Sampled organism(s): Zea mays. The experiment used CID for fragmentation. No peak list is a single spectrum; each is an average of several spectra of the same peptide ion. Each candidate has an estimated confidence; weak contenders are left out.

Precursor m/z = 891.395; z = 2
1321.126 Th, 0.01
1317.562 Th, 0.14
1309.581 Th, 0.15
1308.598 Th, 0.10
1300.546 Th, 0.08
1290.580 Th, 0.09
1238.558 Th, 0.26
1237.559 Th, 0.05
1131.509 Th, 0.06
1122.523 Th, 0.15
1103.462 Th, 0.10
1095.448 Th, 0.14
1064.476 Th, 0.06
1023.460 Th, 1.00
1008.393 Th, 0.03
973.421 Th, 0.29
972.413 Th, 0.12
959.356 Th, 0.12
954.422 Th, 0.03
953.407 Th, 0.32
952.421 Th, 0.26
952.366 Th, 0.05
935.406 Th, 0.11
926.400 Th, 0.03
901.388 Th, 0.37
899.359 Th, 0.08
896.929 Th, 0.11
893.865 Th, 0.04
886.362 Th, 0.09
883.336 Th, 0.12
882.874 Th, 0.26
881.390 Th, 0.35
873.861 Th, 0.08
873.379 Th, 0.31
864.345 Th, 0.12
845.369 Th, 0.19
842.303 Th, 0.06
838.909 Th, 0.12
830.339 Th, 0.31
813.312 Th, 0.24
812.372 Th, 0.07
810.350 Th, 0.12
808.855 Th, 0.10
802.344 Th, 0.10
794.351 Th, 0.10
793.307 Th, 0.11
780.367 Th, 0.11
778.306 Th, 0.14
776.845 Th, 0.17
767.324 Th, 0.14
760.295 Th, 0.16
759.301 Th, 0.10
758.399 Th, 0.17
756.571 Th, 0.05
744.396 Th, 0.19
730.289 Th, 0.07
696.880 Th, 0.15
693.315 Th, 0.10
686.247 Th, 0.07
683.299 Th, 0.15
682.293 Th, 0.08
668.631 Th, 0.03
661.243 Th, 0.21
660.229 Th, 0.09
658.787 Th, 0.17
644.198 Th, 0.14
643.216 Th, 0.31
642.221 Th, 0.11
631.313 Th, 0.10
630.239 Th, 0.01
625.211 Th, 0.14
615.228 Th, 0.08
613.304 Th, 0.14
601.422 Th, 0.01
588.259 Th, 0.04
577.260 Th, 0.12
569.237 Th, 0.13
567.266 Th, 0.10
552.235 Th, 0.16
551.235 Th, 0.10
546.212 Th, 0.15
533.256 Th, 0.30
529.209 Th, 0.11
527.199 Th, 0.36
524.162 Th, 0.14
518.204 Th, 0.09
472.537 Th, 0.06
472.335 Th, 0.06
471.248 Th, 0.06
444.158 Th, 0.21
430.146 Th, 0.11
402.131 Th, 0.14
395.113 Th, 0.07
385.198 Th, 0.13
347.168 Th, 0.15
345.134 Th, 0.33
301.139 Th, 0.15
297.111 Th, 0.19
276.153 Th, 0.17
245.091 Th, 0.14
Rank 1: TENEADVAAAQDAGYEK [99%]
Theoretical neutral mass: 1780.7752 Da
Bond coverage: 11 of 16
Residues the ladder does not order: T1-N3, A13-Y15, E16-K17
Ion assignments: 276.153 = y2; 345.134 = b3; 430.146 = NEAD internal; 444.158 = ENEA internal; 527.199 = b5-H2O; 567.266 = y5; 642.221 = b6-H2O; 643.216 = b6-NH3; 660.229 = b6; 682.293 = y6; 759.301 = b7; 767.324 = y15-H2O++; 802.344 = a8; 810.350 = y7; 813.312 = b8-NH3; 830.339 = b8; 864.345 = y8-NH3; 873.379 = a9; 881.390 = y8; 882.874 = precursor-NH3++; 901.388 = b9; 935.406 = y9-NH3; 952.421 = y9; 972.413 = b10; 1023.460 = y10; 1122.523 = y11; 1237.559 = y12; 1290.580 = y13-H2O; 1308.598 = y13; 1309.581 = y13 isotope